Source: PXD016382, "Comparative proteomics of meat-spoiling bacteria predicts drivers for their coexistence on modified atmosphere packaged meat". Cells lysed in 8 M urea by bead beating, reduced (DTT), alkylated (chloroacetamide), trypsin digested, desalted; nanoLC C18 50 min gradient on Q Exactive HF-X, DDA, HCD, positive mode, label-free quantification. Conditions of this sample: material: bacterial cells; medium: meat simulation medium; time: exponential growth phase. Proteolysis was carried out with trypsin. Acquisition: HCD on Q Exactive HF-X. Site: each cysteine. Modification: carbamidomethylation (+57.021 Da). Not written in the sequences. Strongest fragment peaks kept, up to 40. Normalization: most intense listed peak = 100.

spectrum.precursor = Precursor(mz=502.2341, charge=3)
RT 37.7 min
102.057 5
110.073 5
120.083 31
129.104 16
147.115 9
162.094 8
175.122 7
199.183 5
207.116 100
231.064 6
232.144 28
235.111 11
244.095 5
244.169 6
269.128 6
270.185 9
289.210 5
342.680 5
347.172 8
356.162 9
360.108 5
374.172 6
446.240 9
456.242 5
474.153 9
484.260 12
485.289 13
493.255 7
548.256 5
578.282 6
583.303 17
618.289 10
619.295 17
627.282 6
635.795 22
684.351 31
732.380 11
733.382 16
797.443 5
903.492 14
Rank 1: SFDDENITHVDGR - 0.99
Chemical formula: C62H93N19O25
Mass error: +14.3 ppm
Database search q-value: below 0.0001
Observed mass: 1503.680 Da
Annotation:
102.057: imm E
110.073: imm H
120.083: imm F
175.122: y1+
207.116: a2+
231.064: internal DD
232.144: y2+
235.111: b2+
244.095: internal EN
342.680: y6++
347.172: y3+
360.108: internal DDE
446.240: y4+
456.242: y8++
474.153: internal DDEN
578.282: y10++
583.303: y5+
627.282: y11-NH3++
635.795: y11++
684.351: y6+
797.443: y7+